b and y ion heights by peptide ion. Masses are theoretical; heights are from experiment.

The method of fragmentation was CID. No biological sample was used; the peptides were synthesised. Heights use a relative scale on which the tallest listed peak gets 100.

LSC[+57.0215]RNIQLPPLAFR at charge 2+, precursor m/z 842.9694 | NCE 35
322.187 3 y2
361.154 2 b3
393.224 5 y3
407.253 1 y7++
471.282 2 y8++
493.266 1 b8++
506.309 2 y4
517.255 8 b4
541.792 3 b9++
590.319 3 b10++
603.361 12 y5
631.298 10 b5
662.896 6 y11++
682.379 14 b12++
700.414 100 y6
742.911 11 y12++
744.382 8 b6
786.427 8 y13++
813.498 28 y7
872.441 15 b7
941.557 23 y8
985.525 64 b8
1054.641 20 y9
1082.578 5 b9
1168.684 27 y10
1179.630 2 b10
1292.714 10 b11
1324.785 2 y11
1363.751 7 b12
1484.815 1 y12
1510.820 17 b13

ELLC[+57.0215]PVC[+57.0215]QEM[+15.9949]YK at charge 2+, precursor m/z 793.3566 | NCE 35
243.134 3 b2
310.176 3 y2
356.218 4 b3
437.675 1 y6++
457.212 3 y3
487.210 1 y7++
516.249 9 b4
535.736 10 y8++
586.254 4 y4
613.301 1 b5
615.751 55 y9++
672.293 14 y10++
712.370 6 b6
714.313 6 y5
728.835 1 y11++
872.400 2 b7
874.343 24 y6
973.412 2 y7
1000.459 1 b8
1070.464 100 y8
1129.502 2 b9
1230.495 21 y9
1276.537 2 b10
1343.579 2 y10
1439.600 2 b11
1456.663 1 y11

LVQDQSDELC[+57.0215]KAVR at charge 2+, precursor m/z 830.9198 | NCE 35
274.187 5 y2
341.218 10 b3
345.224 21 y3
456.245 16 b4
473.319 29 y4
539.271 8 y9++
584.304 6 b5
603.301 61 y10++
633.350 49 y5
660.814 38 y11++
671.336 5 b6
724.844 100 y12++
746.434 45 y6
774.378 31 y13++
786.363 26 b7
875.477 85 y7
915.405 7 b8
990.504 39 y8
1028.490 9 b9
1077.536 87 y9
1188.520 20 b10
1205.594 48 y10
1316.615 5 b11
1320.621 51 y11
1387.652 5 b12
1448.680 17 y12
1486.721 21 b13
1547.748 1 y13

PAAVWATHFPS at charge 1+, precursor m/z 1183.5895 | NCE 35
350.171 1 y3
487.230 1 y4
525.282 1 b5
588.278 1 y5
596.319 2 b6
659.315 1 y6
697.367 2 b7
834.426 16 b8
845.394 2 y7
944.462 1 y8
981.494 100 b9
1015.500 1 y9
1078.547 3 b10
1086.537 1 y10

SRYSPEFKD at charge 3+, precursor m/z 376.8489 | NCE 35
134.045 3 y1
204.106 1 b3++
205.108 2 y3++
244.140 4 b2
247.622 18 b4++
262.140 3 y2
296.148 29 b5++
318.155 100 y5++
360.669 83 b6++
407.204 5 b3
409.208 58 y3
434.203 4 b7++
443.203 3 y7++
494.236 63 b4
498.251 6 b8++
521.254 3 y8++
538.251 16 y4
591.289 1 b5
635.304 14 y5
720.331 1 b6
722.336 1 y6
867.400 1 b7

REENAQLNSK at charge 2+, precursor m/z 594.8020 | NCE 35
234.145 29 y2
286.151 16 b2
295.169 2 y5++
348.188 22 y3
364.670 8 b6++
415.194 28 b3
421.212 3 b7++
452.230 10 y8++
461.272 38 y4
478.233 34 b8++
516.751 65 y9++
521.749 63 b9++
529.237 61 b4
589.330 19 y5
600.274 9 b5
728.332 95 b6
774.410 55 y7
841.416 100 b7
903.453 3 y8
955.459 50 b8
1032.496 5 y9
1042.491 36 b9

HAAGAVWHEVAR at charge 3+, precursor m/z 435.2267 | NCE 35
123.582 1 y2++
140.574 1 b3++
169.085 2 b4++
173.116 1 y3++
175.119 7 y1
209.103 45 b2
246.156 7 y2
254.137 1 b6++
280.140 4 b3
306.167 66 y5++
337.162 2 b4
345.224 34 y3
347.177 4 b7++
399.206 27 y6++
408.199 16 b5
415.706 35 b8++
448.741 7 y7++
474.267 100 y4
480.228 25 b9++
484.259 6 y8++
507.267 63 b6
512.770 26 y9++
529.762 9 b10++
548.288 86 y10++
565.281 10 b11++
583.807 58 y11++
611.326 70 y5
693.347 34 b7
797.405 27 y6
830.406 1 b8
896.474 3 y7
967.511 1 y8
1024.532 1 y9
1058.517 1 b10
1095.569 1 y10

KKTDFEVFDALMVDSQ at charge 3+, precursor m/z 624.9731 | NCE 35
234.108 3 y2
237.140 1 b4++
257.197 1 b2
310.674 1 b5++
349.135 2 y3
358.245 1 b3
375.195 2 b6++
424.729 13 b7++
448.204 3 y4
473.272 2 b4
498.263 6 b8++
555.777 6 b9++
579.244 9 y5
591.295 19 b10++
620.340 1 b5
647.838 23 b11++
692.328 3 y6
713.358 27 b12++
749.383 2 b6
762.892 35 b13++
763.365 35 y7
820.405 30 b14++
848.451 2 b7
863.921 100 b15++
878.392 3 y8
995.520 1 b8
1025.461 3 y9
1110.547 1 b9
1124.529 1 y10
1181.584 1 b10
1253.572 1 y11

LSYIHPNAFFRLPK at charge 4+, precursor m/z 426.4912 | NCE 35
147.113 1 y1
179.128 1 y3++
201.123 42 b2
244.166 2 y2
257.179 1 y4++
293.513 1 y7+++
307.668 7 b5++
330.713 2 y5++
331.527 1 y8+++
356.195 1 b6++
357.250 1 y3
364.187 90 b3
404.247 4 y6++
409.565 18 y10+++
413.216 6 b7++
439.766 2 y7++
447.259 1 y11+++
448.735 3 b8++
449.572 2 b11+++
477.271 2 b4
487.266 4 b12+++
496.787 4 y8++
513.351 3 y4
519.617 2 b13+++
522.269 1 b9++
545.314 52 y9++
595.803 3 b10++
613.843 100 y10++
614.330 100 b5
660.419 3 y5
670.385 43 y11++
673.854 4 b11++
711.382 1 b6
730.396 2 b12++
751.917 1 y12++
778.922 1 b13++
795.433 1 y13++
807.488 1 y6
825.425 1 b7
878.525 1 y7
896.462 1 b8
992.568 1 y8
1089.620 1 y9

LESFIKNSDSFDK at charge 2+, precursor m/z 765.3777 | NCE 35
243.134 5 b2
262.140 5 y2
330.166 8 b3
409.208 3 y3
460.248 2 b8++
470.722 2 y8++
477.234 6 b4
496.240 39 y4
527.264 4 y9++
561.277 1 b10++
590.318 6 b5
600.798 8 y10++
611.267 4 y5
644.314 100 y11++
692.325 1 b12++
698.299 11 y6
708.836 11 y12++
718.413 3 b6
812.342 41 y7
832.456 3 b7
919.488 2 b8
940.437 49 y8
1034.515 32 b9
1053.521 20 y9
1121.547 2 b10
1200.589 6 y10
1268.616 5 b11
1287.622 12 y11
1383.643 14 b12
1416.664 1 y12

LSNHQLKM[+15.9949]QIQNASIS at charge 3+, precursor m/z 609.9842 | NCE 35
201.123 2 b2
219.134 4 y2
306.166 1 y3
315.166 1 b3
347.188 1 b6++
377.203 1 y4
411.235 1 b7++
452.225 1 b4
484.753 2 b8++
491.246 3 y5
548.782 3 b9++
580.284 2 b5
605.324 1 b10++
619.305 1 y6
624.834 1 y11++
669.353 8 b11++
693.368 2 b6
726.375 5 b12++
732.389 2 y7
757.393 1 y13++
761.893 14 b13++
805.409 92 b14++
814.415 2 y14++
821.463 1 b7
857.931 2 y15++
860.447 1 y8
861.951 100 b15++
968.498 1 b8
1007.483 1 y9
1096.557 1 b9
1209.641 1 b10